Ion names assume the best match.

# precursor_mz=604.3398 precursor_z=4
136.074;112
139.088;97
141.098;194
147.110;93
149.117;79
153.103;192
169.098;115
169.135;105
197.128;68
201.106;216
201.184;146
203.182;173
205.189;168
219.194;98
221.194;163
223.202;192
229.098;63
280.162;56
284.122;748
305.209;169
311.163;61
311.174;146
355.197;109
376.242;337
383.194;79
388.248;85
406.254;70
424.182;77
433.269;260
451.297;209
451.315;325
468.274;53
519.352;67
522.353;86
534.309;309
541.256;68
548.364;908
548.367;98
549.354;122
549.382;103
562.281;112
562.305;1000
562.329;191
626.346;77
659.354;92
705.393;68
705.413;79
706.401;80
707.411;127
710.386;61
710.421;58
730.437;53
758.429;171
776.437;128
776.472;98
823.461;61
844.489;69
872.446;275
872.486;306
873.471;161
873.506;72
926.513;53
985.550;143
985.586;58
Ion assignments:
| m/z | ion |
|---|---|
| 451.315 | y1 +K(+304.21) |
| 548.367 | y2 +P |
| 776.472 | y4 +PM |
| 376.242 | b1 +(+304.21)-A |
| 433.269 | b2 +G |
| 562.305 | b3 +E |
| 659.354 | b4 +P |
| 758.429 | b5 +V |
| 872.486 | b6 +N |
| 985.550 | b7 +I |
| 706.401 | y11-H2O++ |
| 534.309 | a3 |
| 730.437 | a5 |
| 284.122 | internal GEP |
| 541.256 | internal PADVTG |
| 305.209 | cleaved tag |
First choice: (+304.21)-AGEPVNIPADVTGLPMPK(+304.21)
Confidence: 99%
Monoisotopic mass: 2413.3500 Da | Mass error: -8.3 ppm | Intensity explained: 41% | Protein's organism: Felis catus | Measured neutral mass: 2413.330 Da

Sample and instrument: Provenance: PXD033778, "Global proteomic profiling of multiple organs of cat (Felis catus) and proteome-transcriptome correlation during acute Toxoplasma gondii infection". This one is from Felis catus. Experimental condition: time: 7 days post-infection. Proteolytic enzyme: trypsin. Instrument = TripleTOF 5600.